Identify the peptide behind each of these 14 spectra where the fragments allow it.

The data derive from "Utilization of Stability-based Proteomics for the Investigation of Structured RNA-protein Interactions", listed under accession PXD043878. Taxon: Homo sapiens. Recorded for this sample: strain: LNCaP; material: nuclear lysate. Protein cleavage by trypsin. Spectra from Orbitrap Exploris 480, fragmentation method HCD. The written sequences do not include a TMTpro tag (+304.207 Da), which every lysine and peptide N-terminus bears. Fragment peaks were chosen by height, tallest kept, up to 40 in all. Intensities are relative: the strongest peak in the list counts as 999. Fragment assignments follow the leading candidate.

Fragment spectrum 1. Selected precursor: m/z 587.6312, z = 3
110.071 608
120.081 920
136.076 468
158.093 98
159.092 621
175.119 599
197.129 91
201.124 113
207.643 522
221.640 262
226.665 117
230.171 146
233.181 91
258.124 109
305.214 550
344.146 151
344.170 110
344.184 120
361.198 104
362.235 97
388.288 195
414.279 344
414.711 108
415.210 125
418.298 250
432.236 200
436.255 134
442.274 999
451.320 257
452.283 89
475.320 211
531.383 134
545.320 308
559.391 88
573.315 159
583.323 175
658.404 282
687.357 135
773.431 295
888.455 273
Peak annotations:
175.12,y1 +R
361.20,y2 +W
432.24,y3 +A
545.32,y4 +L
658.40,y5 +L
773.43,y6 +D
888.46,y7 +D
442.27,b1 +H
221.64,b1^2+
573.32,b2 +M
687.36,b3 +N
344.18,b3^2+
158.09,y1-NH3
344.17,y2-NH3
415.21,y3-NH3
414.28,a1
258.12,internal AW
344.15,internal DDL
110.07,immonium H
159.09,immonium W
305.21,tag ion
Assignment: HMNWDDLLAWR (near certain)
Mods: only the fixed ones
Calculated monoisotopic mass: 1759.8789 Da
Precursor mass error: -4.0 ppm
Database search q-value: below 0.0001
Source protein: Ribosomal protein S6 kinase beta-2 (RPS6KB2, Q9UBS0)

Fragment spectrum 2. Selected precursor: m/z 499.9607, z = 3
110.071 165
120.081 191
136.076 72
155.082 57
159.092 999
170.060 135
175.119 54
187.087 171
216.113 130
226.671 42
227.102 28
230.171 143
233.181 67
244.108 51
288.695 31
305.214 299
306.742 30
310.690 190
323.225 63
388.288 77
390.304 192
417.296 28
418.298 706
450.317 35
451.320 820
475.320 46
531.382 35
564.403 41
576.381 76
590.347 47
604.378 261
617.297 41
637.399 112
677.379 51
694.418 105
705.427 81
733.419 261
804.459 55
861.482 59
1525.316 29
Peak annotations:
451.32,y1 +K
637.40,y2 +W
694.42,y3 +G
418.30,b1 +L
604.38,b2 +W
733.42,b3 +E
804.46,b4 +A
861.48,b5 +G
310.69,y2-NH3^2+
390.30,a1
576.38,a2
705.43,a3
216.11,internal GW-CO
244.11,internal GW
159.09,immonium W
305.21,tag ion
Assignment: LWEAGWK (near certain)
Mods: only the fixed ones
Calculated monoisotopic mass: 1496.8637 Da
Precursor mass error: -2.3 ppm
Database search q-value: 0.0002
Source protein: 5'-3' exoribonuclease 2 (XRN2, Q9H0D6)

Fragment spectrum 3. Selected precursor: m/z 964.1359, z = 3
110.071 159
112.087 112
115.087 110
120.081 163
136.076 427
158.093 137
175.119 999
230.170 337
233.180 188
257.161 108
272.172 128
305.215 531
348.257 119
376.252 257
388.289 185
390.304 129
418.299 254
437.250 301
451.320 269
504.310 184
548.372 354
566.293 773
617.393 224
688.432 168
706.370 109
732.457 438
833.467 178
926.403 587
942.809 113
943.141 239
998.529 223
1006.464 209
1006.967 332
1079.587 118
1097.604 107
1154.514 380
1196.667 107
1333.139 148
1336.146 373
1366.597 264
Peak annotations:
175.12,y1 +R
437.25,y3 +YV
566.29,y4 +E
926.40,y7 +NMD
1154.51,y9 +ID
1366.60,y11 +PD
376.25,b1 +A
504.31,b3 +AG
617.39,b4 +L
688.43,b5 +A
158.09,y1-NH3
257.16,y2-NH3
348.26,a1
942.81,parent-CH4SO^3+
112.09,immonium R-NH3
136.08,immonium Y
305.22,tag ion
943.14,parent-CH4SO^3+ M+1
Assignment: AAGLATM[+15.9949]ISTMRPDIDNMDEYVR (likely); else AAGLATMISTM[+15.9949]RPDIDNMDEYVR (long shot)
Source protein: Splicing factor 3B subunit 1 (SF3B1, O75533)

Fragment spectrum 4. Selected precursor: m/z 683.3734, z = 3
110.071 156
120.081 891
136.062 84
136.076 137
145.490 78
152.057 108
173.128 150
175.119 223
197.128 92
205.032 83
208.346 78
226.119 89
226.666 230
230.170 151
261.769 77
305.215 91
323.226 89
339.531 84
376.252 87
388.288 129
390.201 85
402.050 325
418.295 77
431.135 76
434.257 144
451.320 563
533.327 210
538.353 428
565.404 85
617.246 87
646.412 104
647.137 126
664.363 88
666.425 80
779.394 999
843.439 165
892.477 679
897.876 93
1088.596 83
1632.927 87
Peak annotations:
451.32,y1 +K
538.35,y2 +S
843.44,y5 +CCV
434.26,b1 +E
533.33,b2 +V
664.36,b3 +M
779.39,b4 +D
892.48,b5 +L
1088.60,b7-H2O
305.22,tag ion
Assignment: EVMDLITVCCVSK (near certain)
Mods: only the fixed ones
Calculated monoisotopic mass: 2047.1013 Da
Precursor mass error: -1.4 ppm
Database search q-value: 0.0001
Source protein: Exportin-5 (XPO5, Q9HAV4)

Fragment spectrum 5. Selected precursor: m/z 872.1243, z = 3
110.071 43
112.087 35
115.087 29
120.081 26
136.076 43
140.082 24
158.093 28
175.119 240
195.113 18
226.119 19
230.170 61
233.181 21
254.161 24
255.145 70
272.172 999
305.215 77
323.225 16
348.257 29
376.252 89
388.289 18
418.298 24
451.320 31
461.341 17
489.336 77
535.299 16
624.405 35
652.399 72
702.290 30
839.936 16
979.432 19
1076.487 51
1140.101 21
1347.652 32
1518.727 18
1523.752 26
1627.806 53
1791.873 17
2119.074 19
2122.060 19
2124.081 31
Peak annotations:
175.12,y1 +R
272.17,y2 +P
376.25,b1 +A
489.34,b2 +L
652.40,b3 +Y
158.09,y1-NH3
254.16,y2-H2O
255.15,y2-NH3
1347.65,y12-CH4SO
1791.87,y16-NH3
348.26,a1
461.34,a2
624.41,a3
195.11,internal PP
226.12,internal PGA
702.29,internal PPMNFD
112.09,immonium R-NH3
120.08,immonium F
136.08,immonium Y
305.22,tag ion
Assignment: ALYPGALGRPPPM[+15.9949]PPMNFDPR (toss-up); else ALYPGALGRPPPMPPM[+15.9949]NFDPR (long shot)
Source protein: Protein PRRC2A (PRRC2A, P48634)

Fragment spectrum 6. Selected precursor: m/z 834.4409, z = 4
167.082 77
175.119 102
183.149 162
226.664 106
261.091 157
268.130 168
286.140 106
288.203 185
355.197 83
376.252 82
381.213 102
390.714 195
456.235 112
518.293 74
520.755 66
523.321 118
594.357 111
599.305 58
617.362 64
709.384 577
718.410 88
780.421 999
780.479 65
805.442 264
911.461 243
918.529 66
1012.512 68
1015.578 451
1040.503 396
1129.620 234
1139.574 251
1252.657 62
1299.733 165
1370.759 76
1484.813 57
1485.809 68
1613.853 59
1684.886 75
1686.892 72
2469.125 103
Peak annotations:
175.12,y1 +R
288.20,y2 +L
518.29,y4 +TE
617.36,y5 +V
718.41,y6 +T
805.44,y7 +S
918.53,y8 +I
1015.58,y9 +P
1129.62,y10 +N
1299.73,y12 +GL
1370.76,y13 +A
1484.81,y14 +N
1613.85,y15 +E
1684.89,y16 +A
376.25,b1 +A
523.32,b2 +F
594.36,b3 +A
709.38,b4 +D
780.42,b5 +A
911.46,b6 +M
1040.50,b7 +E
1139.57,b8 +V
1252.66,b9 +I
1012.51,a7
261.09,internal ME
268.13,internal PST-H2O
286.14,internal PST
599.31,internal PSTLAE
1485.81,y14 M+1
Assignment: AFADAMEVIPSTLAENAGLNPISTVTELR (near certain)
Mods: only the fixed ones
Calculated monoisotopic mass: 3333.7451 Da
Precursor mass error: -3.2 ppm
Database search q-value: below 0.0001
Source protein: T-complex protein 1 subunit delta (CCT4, P50991)

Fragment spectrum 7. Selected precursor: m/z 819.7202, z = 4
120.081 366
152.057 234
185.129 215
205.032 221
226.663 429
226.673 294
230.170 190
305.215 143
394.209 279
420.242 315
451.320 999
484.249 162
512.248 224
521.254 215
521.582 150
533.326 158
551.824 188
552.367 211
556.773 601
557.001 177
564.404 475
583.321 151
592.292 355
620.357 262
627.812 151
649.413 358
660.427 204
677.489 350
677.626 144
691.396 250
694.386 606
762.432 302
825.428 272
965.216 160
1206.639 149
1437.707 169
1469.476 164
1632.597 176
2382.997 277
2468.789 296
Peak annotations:
451.32,y1 +K
564.40,y2 +L
677.49,y3 +L
552.37,y7^2+
649.41,y9^2+ +PP
694.39,b5
825.43,b6 +M
394.21,internal PPAQ
120.08,immonium F
305.22,tag ion
Assignment: GFGGAMTDAAALNILALSPPAQNLLLK (very likely)
Mods: only the fixed ones
Calculated monoisotopic mass: 3274.8609 Da
Precursor mass error: -2.8 ppm
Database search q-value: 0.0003
Source protein: Lysosomal acid glucosylceramidase (GBA1, P04062)

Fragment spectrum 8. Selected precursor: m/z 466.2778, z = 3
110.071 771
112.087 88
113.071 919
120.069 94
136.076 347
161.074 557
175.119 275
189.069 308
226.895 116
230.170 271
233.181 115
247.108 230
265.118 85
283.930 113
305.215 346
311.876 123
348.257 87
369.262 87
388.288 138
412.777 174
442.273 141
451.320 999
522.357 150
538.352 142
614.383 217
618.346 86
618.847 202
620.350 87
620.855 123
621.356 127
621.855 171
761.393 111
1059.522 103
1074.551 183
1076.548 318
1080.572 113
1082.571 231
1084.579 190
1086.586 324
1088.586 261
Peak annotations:
451.32,y1 +K
522.36,y2 +A
761.39,b4-NH3
112.09,immonium R-NH3
305.22,tag ion
Assignment: MREGPAK (very likely)
Mods: only the fixed ones
Calculated monoisotopic mass: 1395.8154 Da
Precursor mass error: -2.7 ppm
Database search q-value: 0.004
Source protein: Charged multivesicular body protein 5 (CHMP5, Q9NZZ3)

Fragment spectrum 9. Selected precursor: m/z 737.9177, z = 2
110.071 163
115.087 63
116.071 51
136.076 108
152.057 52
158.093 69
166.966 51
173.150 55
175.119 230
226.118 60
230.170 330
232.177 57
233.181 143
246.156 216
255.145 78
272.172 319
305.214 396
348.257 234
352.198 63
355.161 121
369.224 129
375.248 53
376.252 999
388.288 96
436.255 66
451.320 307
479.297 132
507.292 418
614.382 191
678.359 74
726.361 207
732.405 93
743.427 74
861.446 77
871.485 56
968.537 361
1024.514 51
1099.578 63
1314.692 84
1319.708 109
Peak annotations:
451.32,y1 +K
614.38,y2 +Y
743.43,y3 +E
871.49,y5 +GA
968.54,y6 +P
1099.58,y7 +M
376.25,b1 +A
507.29,b2 +M
732.41,b5 +PGA
861.45,b6 +E
1024.51,b7 +Y
348.26,a1
479.30,a2
226.12,internal PGA
355.16,internal PGAE
136.08,immonium Y
305.21,tag ion
Assignment: AMPGAEYK (near certain)
Mods: only the fixed ones
Calculated monoisotopic mass: 1473.8147 Da
Precursor mass error: +4.2 ppm
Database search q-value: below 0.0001
Source protein: RRP12-like protein (RRP12, Q5JTH9)

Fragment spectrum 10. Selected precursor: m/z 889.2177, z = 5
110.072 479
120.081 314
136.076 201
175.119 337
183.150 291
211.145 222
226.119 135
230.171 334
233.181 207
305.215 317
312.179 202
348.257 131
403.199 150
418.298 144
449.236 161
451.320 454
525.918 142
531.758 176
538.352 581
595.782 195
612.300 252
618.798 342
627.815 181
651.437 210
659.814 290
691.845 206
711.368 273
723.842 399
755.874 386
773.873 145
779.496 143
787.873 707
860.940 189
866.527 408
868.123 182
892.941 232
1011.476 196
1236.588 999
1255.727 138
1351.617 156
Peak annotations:
175.12,y1 +R
312.18,y2 +H
449.24,y3 +H
612.30,y4 +Y
711.37,y5 +V
1011.48,y8 +NAD
1236.59,y10 +PQ
618.80,y10^2+
1351.62,y11 +D
531.76,b6^2+
595.78,b7^2+ +Q
659.81,b8^2+ +Q
723.84,b9^2+ +Q
787.87,b10^2+ +Q
892.94,b12^2+ +PL
183.15,internal PL-CO
211.15,internal PL
226.12,internal QP
110.07,immonium H
120.08,immonium F
136.08,immonium Y
305.22,tag ion
Assignment: RGSM[+15.9949]YM[+15.9949]QQQQPLLSTQDFNMAADIDPQNADVYHHR (very likely)
Mods: oxidation on M4 and oxidation on M6
Calculated monoisotopic mass: 4441.0599 Da
Precursor mass error: -1.7 ppm
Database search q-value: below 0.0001
Source protein: Mitochondrial import receptor subunit TOM70 (TOMM70, O94826)

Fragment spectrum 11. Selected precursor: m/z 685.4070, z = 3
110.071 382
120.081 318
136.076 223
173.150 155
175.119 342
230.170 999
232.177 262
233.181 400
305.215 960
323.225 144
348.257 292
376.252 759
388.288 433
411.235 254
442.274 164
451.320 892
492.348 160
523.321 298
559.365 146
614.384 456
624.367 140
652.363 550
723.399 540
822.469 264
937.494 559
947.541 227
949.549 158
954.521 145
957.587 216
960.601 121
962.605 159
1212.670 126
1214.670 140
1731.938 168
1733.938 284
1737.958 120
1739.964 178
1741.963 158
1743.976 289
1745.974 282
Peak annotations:
451.32,y1 +K
614.38,y2 +Y
559.37,y4^2+ +KA
376.25,b1 +A
523.32,b2 +F
652.36,b3 +E
723.40,b4 +A
822.47,b5 +V
937.49,b6 +D
348.26,a1
624.37,a3
120.08,immonium F
136.08,immonium Y
305.22,tag ion
Assignment: AFEAVDKAYK (near certain)
Mods: only the fixed ones
Calculated monoisotopic mass: 2053.2030 Da
Precursor mass error: -1.8 ppm
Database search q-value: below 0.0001
Source protein: DnaJ homolog subfamily C member 8 (DNAJC8, O75937)

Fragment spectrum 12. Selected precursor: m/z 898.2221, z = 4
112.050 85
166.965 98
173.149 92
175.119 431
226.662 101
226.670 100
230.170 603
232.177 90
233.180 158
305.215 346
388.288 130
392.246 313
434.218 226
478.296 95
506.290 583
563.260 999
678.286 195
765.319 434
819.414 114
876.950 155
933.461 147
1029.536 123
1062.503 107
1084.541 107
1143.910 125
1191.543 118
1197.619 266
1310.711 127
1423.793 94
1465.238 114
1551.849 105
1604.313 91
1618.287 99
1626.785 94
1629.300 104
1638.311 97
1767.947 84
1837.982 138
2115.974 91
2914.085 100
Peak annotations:
175.12,y1 +R
434.22,y3 +MQ
563.26,y4 +E
678.29,y5 +D
765.32,y6 +S
1197.62,y7 +K
1310.71,y8 +I
1423.79,y9 +L
1551.85,y10 +Q
1837.98,y13 +AQS
392.25,b1 +S
506.29,b2 +N
819.41,b5 +PSE
933.46,b6 +N
1062.50,b7 +E
1191.54,b8 +E
876.95,b10^2+ +KE
478.30,a2
305.22,tag ion
Assignment: SNPSENEEKEAQSQLIKSDEMQR (near certain)
Mods: only the fixed ones
Calculated monoisotopic mass: 3588.8511 Da
Precursor mass error: +2.3 ppm
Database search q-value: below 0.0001
Source protein: DnaJ homolog subfamily C member 3 (DNAJC3, Q13217)

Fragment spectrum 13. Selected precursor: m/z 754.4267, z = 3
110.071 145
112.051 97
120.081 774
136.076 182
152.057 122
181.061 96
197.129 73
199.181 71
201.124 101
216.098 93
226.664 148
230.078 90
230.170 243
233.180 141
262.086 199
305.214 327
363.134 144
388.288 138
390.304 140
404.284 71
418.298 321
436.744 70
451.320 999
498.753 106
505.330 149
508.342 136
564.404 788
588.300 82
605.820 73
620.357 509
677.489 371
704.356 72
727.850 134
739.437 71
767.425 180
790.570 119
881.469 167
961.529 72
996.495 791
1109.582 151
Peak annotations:
451.32,y1 +K
564.40,y2 +L
677.49,y3 +L
790.57,y4 +L
418.30,b1 +L
505.33,b2 +S
620.36,b3 +D
767.43,b4 +F
881.47,b5 +N
996.50,b6 +D
1109.58,b7 +I
390.30,a1
216.10,internal TN
230.08,internal ND
262.09,internal NM[+15.9949]
363.13,internal TNM[+15.9949]
120.08,immonium F
305.21,tag ion
Assignment: LSDFNDITNM[+15.9949]LLLK (near certain)
Mods: oxidation on M10
Calculated monoisotopic mass: 2260.2634 Da
Precursor mass error: -2.3 ppm
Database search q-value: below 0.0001
Source protein: DNA-dependent protein kinase catalytic subunit (PRKDC, P78527)

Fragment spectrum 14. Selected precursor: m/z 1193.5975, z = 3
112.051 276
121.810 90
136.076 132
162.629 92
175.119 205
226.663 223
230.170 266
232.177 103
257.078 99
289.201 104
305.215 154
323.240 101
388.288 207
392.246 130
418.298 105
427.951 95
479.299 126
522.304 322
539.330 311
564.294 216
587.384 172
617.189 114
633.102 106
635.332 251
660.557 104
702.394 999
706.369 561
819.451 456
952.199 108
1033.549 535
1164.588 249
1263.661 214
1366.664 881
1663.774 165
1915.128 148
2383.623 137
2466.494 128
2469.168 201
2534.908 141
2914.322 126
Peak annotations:
175.12,y1 +R
539.33,y5
702.39,y6 +Y
1366.66,y12
392.25,b1 +S
564.29,b3 +GD
635.33,b4 +A
706.37,b5 +A
819.45,b6 +I
1033.55,b8 +VD
1164.59,b9 +M
1263.66,b10 +V
522.30,y5-NH3
587.38,internal GKP
136.08,immonium Y
305.22,tag ion
Assignment: SGDAAIVDMVP[+15.9949]GKPM[+15.9949]CVESFSDYPPLGR (toss-up); else SGDAAIVDM[+15.9949]VPGKPM[+15.9949]CVESFSDYPPLGR (long shot)